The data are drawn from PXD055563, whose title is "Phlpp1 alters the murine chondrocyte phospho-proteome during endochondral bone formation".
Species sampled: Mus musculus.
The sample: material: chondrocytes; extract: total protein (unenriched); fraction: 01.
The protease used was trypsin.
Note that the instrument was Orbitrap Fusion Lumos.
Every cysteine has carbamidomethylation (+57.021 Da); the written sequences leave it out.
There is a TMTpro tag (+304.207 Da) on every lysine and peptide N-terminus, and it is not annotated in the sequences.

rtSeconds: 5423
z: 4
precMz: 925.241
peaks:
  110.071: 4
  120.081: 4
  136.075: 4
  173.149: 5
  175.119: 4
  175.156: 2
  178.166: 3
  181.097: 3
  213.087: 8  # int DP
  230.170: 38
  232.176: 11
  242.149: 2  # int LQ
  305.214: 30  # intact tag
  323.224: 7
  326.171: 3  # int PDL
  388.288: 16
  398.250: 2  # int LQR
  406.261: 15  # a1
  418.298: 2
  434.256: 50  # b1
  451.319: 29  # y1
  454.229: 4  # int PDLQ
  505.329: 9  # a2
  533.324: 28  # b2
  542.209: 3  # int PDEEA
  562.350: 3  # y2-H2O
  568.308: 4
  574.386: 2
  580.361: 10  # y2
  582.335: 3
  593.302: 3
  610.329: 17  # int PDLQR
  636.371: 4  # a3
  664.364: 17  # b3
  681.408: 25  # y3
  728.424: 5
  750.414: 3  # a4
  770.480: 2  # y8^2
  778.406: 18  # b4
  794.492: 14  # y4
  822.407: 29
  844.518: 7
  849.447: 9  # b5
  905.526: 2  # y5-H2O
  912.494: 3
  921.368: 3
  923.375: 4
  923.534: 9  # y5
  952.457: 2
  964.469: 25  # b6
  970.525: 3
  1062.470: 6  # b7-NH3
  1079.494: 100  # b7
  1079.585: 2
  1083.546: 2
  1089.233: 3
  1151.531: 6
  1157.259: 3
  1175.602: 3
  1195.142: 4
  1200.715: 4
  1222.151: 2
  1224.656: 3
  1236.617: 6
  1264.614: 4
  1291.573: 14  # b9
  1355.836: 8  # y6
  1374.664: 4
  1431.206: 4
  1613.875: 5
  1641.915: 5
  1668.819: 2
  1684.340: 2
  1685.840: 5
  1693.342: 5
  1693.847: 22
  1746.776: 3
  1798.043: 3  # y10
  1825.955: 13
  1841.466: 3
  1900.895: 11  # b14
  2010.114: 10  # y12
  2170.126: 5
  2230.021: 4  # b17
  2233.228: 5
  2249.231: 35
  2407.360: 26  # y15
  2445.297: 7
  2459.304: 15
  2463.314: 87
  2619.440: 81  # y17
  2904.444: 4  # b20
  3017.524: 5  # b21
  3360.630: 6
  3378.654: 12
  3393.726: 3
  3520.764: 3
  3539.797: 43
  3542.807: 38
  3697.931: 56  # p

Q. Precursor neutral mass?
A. In daltons, 3696.935, from (m/z − 1.00728) × 4.

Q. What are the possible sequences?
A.
#1 EVMNADDPDLQRPDEEAIKEITEK [0.99]

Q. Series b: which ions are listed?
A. b1, b2, b3, b4, b5, b6, b7, b9, b14, b17, b20 and b21.

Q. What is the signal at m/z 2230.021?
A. The peak at m/z 2230.021 is b17: the first 17 residues (EVMNADDPDLQRPDEEA), charge 1+.

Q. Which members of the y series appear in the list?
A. y1, y2, y3, y4, y5, y6, y8, y10, y12, y15 and y17.